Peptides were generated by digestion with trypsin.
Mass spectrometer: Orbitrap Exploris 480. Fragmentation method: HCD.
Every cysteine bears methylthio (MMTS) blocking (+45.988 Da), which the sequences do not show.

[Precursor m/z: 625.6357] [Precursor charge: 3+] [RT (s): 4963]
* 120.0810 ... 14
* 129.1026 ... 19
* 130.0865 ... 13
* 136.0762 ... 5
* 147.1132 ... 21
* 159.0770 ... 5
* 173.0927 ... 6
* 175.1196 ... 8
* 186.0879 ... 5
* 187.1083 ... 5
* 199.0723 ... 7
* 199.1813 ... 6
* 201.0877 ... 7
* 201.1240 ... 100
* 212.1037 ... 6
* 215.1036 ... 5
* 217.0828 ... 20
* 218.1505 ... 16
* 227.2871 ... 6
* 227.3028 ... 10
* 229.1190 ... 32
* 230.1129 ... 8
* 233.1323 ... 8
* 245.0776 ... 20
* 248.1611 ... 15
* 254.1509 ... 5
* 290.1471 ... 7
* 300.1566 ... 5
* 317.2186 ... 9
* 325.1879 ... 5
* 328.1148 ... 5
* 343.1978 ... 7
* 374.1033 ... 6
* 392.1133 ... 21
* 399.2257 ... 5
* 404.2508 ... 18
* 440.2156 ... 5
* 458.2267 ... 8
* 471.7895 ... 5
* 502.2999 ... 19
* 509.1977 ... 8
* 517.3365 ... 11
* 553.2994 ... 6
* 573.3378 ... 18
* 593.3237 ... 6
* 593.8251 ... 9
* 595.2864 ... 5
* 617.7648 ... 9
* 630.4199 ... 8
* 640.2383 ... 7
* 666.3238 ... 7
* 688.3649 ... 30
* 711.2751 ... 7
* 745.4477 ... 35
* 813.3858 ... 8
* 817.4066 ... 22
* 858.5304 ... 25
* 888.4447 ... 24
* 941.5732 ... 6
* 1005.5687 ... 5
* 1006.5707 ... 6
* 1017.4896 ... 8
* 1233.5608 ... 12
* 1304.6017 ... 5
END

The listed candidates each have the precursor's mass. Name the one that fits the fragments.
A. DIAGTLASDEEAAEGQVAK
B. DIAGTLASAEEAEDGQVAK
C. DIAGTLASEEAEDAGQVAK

Answer: C

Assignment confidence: 0.99
Marked peaks: 129.1026 y1-H2O, 130.0865 y1-NH3, 147.1132 y1, 159.0770 internal GT, 173.0927 internal EA-CO, 186.0879 internal GQ, 199.0723 internal SE-H2O, 201.0877 internal EA, 201.1240 a2, 212.1037 internal AGT-H2O, 217.0828 internal SE, 218.1505 y2, 229.1190 b2, 230.1129 internal AGT, 245.0776 internal ED, 300.1566 b3, 317.2186 y3, 343.1978 internal IAGT, 440.2156 b5-H2O, 458.2267 b5, 502.2999 y5, 553.2994 b6-H2O, 573.3378 y6, 688.3649 y7, 817.4066 y8, 888.4447 y9, 1017.4896 y10, 1233.5608 y12, 1304.6017 y13